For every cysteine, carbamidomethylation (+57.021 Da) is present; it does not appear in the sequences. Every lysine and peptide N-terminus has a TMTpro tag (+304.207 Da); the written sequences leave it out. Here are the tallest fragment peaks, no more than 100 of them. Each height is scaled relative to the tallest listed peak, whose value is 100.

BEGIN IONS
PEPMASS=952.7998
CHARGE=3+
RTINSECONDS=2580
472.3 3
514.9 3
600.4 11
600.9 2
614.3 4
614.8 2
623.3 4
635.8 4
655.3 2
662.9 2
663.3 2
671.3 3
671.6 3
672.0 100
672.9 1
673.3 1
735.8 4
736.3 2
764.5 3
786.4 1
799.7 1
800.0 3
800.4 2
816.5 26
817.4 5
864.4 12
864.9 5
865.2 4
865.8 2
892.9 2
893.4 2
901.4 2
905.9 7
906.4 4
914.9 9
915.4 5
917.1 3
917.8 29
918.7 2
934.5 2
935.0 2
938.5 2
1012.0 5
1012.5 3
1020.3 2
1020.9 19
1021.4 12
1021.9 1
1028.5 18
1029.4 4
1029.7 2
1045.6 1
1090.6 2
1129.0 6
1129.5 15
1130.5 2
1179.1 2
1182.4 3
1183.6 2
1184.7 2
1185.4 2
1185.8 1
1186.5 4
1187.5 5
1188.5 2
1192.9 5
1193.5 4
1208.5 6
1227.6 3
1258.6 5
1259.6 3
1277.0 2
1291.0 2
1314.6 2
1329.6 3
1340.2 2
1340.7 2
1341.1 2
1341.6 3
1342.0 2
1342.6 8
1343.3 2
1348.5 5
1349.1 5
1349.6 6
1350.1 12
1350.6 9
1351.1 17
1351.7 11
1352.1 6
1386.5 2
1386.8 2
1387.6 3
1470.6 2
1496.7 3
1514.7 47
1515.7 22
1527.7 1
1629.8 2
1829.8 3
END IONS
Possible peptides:
- HGRPFEAQDGAGAETPDSEGAPVTR 0.99
PTMs: only the fixed ones
Molecular formula: C114[13C]7H187N35[15N]2O43
Calculated monoisotopic mass: 2855.3759 Da
Precursor error: +0.6 ppm
Bond coverage: 11 of 24
Protein match: Tricorn protease homolog (KY5_2665c, A0A291Q885)
Location: 531-555
Taxon: Streptomyces formicae
Labelled peaks: 672.0 b(9)++; 1514.7 y(16); 816.5 y(8); 1515.7 y(16) isotope; 1020.9 b(17)++; 1028.5 y(10) or b(6); 1129.5 y(11); 864.4 b(14)++; 600.4 y(6); 914.9 y(19)++ or b(15)++; 1342.6 b(9); 1129.0 b(19)++; 817.4 y(8) isotope; 1192.9 b(21)++; 1258.6 y(12); 1012.0 b(17)-H2O++; 614.3 b(8)++; 735.8 b(11)++; 764.5 b(12)++; 1341.6 b(24)++; 472.3 y(4); 1259.6 y(12) isotope; 1329.6 y(13); 1227.6 b(8); 1496.7 y(16)-H2O; 1130.5 y(11) isotope; 1629.8 y(17); 1470.6 b(11); 655.3 b(3); 1527.7 b(12)

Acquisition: The material is from Streptomyces formicae. Sample conditions: material: whole-cell biomass; medium: SFM agar; time: 5 days growth. Proteins were subjected to digestion with trypsin. Fragmentation: CID; instrument: Orbitrap Eclipse. Low-resolution MS/MS; allow 0.5 m/z on fragment masses.